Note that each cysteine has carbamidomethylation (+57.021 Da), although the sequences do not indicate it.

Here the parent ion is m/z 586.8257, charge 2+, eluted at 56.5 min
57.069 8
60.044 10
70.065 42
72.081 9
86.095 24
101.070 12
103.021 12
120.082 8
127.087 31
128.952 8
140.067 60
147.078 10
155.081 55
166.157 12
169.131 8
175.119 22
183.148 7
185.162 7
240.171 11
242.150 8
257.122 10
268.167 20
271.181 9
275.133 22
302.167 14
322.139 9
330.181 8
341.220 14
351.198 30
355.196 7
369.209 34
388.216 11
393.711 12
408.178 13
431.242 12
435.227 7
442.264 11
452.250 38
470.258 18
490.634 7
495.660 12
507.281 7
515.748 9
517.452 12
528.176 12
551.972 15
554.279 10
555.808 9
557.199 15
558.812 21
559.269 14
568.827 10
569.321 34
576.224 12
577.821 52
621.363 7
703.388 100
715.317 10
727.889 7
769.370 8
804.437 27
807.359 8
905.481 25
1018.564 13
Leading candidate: GPLTTPVGAGFR (90%)
PTMs: none; Formula: C53H85N15O15; Theoretical neutral mass: 1171.6350 Da; Explained intensity: 54%; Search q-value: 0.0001; Stretches of unproven order: G1-P2, P6-F11
Peaks accounted for:
immonium P	70.07
immonium V	72.08
immonium L/I	86.10
immonium F	120.08
a2	127.09
b2	155.08
y1	175.12
a3	240.17
b3	268.17
a4	341.22
b4-18	351.20
internal TPVG	355.20
b4	369.21
y8-18^2+	393.71
a5	442.26
b5-18	452.25
b5	470.26
precursor-18^2+	577.82
y7	703.39
y8	804.44
y9	905.48
y10	1018.56

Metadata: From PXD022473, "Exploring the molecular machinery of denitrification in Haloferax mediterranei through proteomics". The specimen is from Haloferax mediterranei ATCC 33500. Sample details: strain: R-4 (ATCC 33500); material: membrane fraction (detergent micelles); genotype: wild type; treatment: anaerobic with 50 mM nitrate (denitrifying); time: 6 days anaerobic incubation; medium: 20% salt water with 0.5% yeast extract; extract: Triton X-100 solubilised membrane proteins; method: reversed-phase peptide LC, positive ESI QTOF, Auto MS/MS. Digestion of the proteins employed trypsin. Note that fragmentation was by CID.